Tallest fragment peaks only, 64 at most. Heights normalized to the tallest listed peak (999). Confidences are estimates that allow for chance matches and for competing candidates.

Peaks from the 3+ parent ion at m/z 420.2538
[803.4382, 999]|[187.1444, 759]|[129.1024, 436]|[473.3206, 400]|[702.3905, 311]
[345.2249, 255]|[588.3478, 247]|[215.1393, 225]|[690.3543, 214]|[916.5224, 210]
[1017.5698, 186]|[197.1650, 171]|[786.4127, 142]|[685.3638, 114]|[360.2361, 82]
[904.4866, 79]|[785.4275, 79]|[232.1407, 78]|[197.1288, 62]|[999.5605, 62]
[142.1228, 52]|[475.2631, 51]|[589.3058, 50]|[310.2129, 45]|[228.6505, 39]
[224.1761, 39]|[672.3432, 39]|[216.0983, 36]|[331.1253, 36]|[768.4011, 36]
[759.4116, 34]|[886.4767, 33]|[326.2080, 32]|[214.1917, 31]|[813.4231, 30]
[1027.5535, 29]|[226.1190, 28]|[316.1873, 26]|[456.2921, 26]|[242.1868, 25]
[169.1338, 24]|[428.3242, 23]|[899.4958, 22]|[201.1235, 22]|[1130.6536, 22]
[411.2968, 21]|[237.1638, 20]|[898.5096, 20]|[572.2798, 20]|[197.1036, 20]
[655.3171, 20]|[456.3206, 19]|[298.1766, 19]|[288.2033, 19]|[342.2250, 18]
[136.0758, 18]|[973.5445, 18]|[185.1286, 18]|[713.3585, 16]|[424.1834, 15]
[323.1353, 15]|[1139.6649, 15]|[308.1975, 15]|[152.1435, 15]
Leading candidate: KITITNDKGRL - 0.99
Elemental formula: C54H99N17O17
Theoretical neutral mass: 1257.7405 Da
Bond coverage: 9 of 10
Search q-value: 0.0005
Source protein: Heat shock protein hsp-1 (hsp-1, P09446)
Position in protein: 501-511
Specificity: one end was not made by the enzyme
Peak labels: y2 (288.2033); y3 (345.2249); y4 (473.3206); y4++ (237.1638); y5 (588.3478); y6 (702.3905); y7 (803.4382); y8 (916.5224); y9 (1017.5698); y10 (1130.6536); b2 (242.1868); b4 (456.3206); y4-NH3 (456.2921); y4-NH3++ (228.6505); y6-NH3 (685.3638); y7-H2O (785.4275); y7-NH3 (786.4127); y8-H2O (898.5096); y8-NH3 (899.4958); y9-H2O (999.5605); b2-H2O (224.1761); b3-NH3 (326.2080); a2 (214.1917); a4 (428.3242); internal-IT-CO (187.1444); internal-IT-H2O (197.1288); internal-IT (215.1393); internal-TN (216.0983); internal-TIT-H2O (298.1766); internal-TIT (316.1873); internal-TND (331.1253); internal-KGR (342.2250)

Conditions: The specimen is from Caenorhabditis elegans. Experimental condition: strain: syp-4::ha(ie29); gfp::cosa-1(meIs8); genotype: HA-tagged SYP-4, GFP-tagged COSA-1; material: meiotic nuclei from germline; time: young adult (48 hours after L1); medium: peptone-enriched nematode growth medium with E. coli OP50; treatment: bait: anti-HA antibody (SYP-4::HA); extract: anti-HA immunoprecipitation, in-gel digestion. The proteins underwent chymotrypsin digestion.